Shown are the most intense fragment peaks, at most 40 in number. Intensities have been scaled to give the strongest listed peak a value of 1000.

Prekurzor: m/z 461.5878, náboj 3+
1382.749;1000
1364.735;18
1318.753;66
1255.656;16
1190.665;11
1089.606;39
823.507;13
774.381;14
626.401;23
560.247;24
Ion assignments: 560.247 is y4; 774.381 is y5; 823.507 is b6; 1089.606 is b8; 1382.749 is precursor
Candidates: {"RPEILK[hydroxyisobutyryl]HEM[Oxidation]K": "40%"}
Observed mass: 1381.742 Da

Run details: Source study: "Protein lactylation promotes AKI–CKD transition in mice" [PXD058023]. Sample source (organism): Mus musculus. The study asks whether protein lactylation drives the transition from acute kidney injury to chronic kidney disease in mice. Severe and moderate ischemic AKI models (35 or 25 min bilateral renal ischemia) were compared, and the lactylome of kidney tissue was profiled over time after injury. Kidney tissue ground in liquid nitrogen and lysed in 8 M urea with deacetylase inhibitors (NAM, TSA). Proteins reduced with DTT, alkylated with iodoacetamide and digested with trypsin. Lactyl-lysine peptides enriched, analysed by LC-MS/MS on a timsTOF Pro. enzyme=trypsin. Instrument | timsTOF Pro. The software merged each recognised isotope cluster into one peak at charge 1.